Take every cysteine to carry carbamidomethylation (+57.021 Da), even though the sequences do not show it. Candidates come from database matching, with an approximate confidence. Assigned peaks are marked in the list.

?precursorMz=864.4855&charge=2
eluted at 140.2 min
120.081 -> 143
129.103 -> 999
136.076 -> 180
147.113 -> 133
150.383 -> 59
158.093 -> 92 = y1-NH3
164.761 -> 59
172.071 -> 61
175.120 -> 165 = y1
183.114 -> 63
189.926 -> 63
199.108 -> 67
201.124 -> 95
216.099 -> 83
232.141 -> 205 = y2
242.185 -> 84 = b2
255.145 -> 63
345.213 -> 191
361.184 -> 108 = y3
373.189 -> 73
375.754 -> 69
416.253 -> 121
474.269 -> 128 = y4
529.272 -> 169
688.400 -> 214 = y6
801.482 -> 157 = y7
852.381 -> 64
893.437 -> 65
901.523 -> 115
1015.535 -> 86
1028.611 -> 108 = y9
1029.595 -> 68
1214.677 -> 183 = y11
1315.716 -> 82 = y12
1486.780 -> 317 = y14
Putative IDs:
#1 LKGNTGENLLTLLEGR (prob. 99%)
PTMs: none
Molecular formula: C74H130N22O25
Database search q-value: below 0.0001
Organism: Proteus mirabilis
Residues whose order the peaks leave open: L1-K2, G3-N4, G6-E7, N8-L9, T11-L12

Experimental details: Species in the dataset: Candida albicans and Proteus mirabilis HI4320. Recorded for this sample: strain: HI4320; medium: KBM cell culture medium; treatment: none (unconditioned medium); time: 5 h. The digesting enzyme was trypsin. Measured on Q Exactive HF.